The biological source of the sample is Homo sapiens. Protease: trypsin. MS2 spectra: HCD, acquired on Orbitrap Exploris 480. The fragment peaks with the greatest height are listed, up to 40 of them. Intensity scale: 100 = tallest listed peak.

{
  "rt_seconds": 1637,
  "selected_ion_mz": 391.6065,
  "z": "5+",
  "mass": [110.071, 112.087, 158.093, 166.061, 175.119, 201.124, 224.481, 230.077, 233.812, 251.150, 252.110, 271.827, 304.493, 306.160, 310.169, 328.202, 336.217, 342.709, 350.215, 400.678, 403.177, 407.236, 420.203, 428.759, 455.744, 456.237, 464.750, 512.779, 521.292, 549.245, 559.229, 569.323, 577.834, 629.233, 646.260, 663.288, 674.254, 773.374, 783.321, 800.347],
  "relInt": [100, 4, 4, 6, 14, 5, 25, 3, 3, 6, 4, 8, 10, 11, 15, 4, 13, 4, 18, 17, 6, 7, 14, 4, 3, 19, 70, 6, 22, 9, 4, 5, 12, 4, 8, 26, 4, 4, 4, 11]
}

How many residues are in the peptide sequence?
Its length is 13 residues.

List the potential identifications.
#1 (+304.21)-RTHNDIIHNENMR - 0.99

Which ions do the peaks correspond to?
* 110.071 = Imm-H
* 464.750 = b5++
* 663.288 = y5
* 521.292 = b6++
* 456.237 = b5-NH3++
* 350.215 = b3++
* 400.678 = y6++
* 310.169 = b5+++
* 420.203 = y3
* 175.119 = y1
* 577.834 = b7++
* 306.160 = y2
* 800.347 = y6
* 549.245 = y4
* 646.260 = y5-NH3
* 271.827 = b4+++
* 407.236 = b4++
* 512.779 = b6-NH3++
* 403.177 = y3-NH3
* 251.150 = internal IH
* 569.323 = b7-NH3++
* 252.110 = internal HN
* 158.093 = y1-NH3
* 783.321 = y6-NH3
* 112.087 = Imm-R-NH3
* 230.077 = internal ND
* 233.812 = b3+++
* 455.744 = b5-H2O++

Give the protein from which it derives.
Ezrin (EZR, P15311), residues 547 to 559.

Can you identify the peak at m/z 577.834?
Ion: b7++. m/z: 577.834. Corresponds to the first 7 residues (RTHNDII), charge 2+.

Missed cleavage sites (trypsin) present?
1, on the C-terminal side of R1.